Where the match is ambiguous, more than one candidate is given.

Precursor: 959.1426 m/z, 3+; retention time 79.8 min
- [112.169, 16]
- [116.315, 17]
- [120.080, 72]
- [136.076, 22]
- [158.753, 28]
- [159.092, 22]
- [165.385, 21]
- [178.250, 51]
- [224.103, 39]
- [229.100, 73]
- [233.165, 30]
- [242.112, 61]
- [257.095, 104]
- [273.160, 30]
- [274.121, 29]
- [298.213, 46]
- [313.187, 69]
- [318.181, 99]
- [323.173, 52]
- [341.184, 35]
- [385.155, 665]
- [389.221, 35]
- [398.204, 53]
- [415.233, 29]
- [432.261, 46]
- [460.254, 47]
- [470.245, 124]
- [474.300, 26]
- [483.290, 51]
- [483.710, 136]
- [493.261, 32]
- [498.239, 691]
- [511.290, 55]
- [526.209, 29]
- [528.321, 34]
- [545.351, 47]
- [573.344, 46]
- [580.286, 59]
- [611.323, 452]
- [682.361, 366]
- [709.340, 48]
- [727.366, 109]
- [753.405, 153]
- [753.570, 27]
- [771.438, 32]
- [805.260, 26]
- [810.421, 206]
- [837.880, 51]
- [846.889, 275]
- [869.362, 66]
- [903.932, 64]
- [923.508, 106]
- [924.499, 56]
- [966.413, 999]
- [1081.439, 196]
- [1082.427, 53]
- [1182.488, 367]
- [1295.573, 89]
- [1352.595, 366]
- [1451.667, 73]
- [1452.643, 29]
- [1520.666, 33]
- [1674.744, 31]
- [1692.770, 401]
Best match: C(+39.99)LQILAAGLFLPGSVGITDPC(+57.02)ESGNFR 75%
Precursor neutral mass: 2874.406 Da
Annotated peaks: 580.29 y5 | 869.36 y7 +C(+57.02)E | 966.41 y8 +P | 483.71 y8++ | 1081.44 y9 +D | 1182.49 y10 +T | 1295.57 y11 +I | 1352.60 y12 +G | 1451.67 y13 +V | 1692.77 y16 +PGS | 846.89 y16++ | 257.10 b2 +C(+39.99)L | 385.16 b3 +Q | 498.24 b4 +I | 611.32 b5 +L | 682.36 b6 +A | 753.41 b7 +A | 810.42 b8 +G | 923.51 b9 +L | 837.88 y16-H2O++ | 229.10 a2 | 470.25 a4 | 224.10 internal PGS-H2O | 242.11 internal PGS | 298.21 internal ILA | 313.19 internal LAAG | 318.18 internal GLF | 341.18 internal PGSV | 389.22 internal AGLF | 398.20 internal PGSVG | 415.23 internal FLPG | 511.29 internal PGSVGI | 120.08 imm(F)

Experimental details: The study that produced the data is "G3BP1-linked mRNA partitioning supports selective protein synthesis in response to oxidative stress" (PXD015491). Sample: Homo sapiens. Recorded for this sample: strain: PC-3; material: cells; extract: streptavidin pull-down of APEX-biotinylated proteins; silac mix: light empty-vector APEX control and heavy APEX-G3BP1. For digestion, trypsin was used. Acquisition: HCD on Orbitrap Fusion Lumos.